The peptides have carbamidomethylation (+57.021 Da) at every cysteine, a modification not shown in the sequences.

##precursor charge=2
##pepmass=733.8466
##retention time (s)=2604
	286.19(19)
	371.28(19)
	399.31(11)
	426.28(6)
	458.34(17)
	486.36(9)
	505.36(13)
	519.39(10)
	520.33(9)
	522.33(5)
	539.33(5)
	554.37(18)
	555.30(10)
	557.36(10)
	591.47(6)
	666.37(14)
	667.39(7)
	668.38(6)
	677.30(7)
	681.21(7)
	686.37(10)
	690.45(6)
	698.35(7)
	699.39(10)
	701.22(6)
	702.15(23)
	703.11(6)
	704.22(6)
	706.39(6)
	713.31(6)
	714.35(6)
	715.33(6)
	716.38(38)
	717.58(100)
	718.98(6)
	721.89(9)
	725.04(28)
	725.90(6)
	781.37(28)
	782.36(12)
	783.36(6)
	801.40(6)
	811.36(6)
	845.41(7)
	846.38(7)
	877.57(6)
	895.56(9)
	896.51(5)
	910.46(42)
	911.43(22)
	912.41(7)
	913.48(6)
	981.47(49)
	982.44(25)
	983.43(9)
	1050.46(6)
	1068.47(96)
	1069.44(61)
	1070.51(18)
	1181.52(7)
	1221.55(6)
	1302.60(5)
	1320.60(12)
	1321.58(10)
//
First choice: LGDISAEDM[+15.9949]SWVK
Chance of being right: 99%
PTMs: oxidation on M9; Elemental formula: C63H99N15O23S; Precursor error: +1.9 ppm; Share of listed intensity explained: 58%; Backbone bonds with an ion: 10 of 12; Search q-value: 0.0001; Source protein: Carbamoyl phosphate synthase arginine-specific large chain, chloroplastic (CHLRE_08g358580v5, A0A2K3DGA4); Location: 560-572; Order not shown by the fragments: G2-D3, S10-W11
Fragment ions: 1068.47: y9, 1069.44: y9 M+1, 981.47: y8, 910.46: y7, 781.37: y6, 725.04: precursor-H2O++, 982.44: y8 M+1, 911.43: y7 M+1, 371.28: a4, 286.19: b3, 458.34: a5, 666.37: y5, 1320.60: b12, 782.36: y6 M+1, 399.31: b4, 557.36: b6, 519.39: y4, 1321.58: b12 M+1, 686.37: b7, 486.36: b5, 677.30: y12++, 667.39: y5 M+1, 1181.52: y10, 591.47: y10++, 801.40: b8, 1050.46: y9-H2O, 1221.55: b11, 1302.60: b12-H2O, 539.33: b6-H2O

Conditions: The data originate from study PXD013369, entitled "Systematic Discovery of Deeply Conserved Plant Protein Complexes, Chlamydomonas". The sample originates from Chlamydomonas reinhardtii. The sample: run type: fraction series; material: whole cells; fraction: 50. The proteins had been digested by trypsin. The technique used to fragment the peptides was CID. Low-resolution MS/MS; allow 0.5 m/z on fragment masses.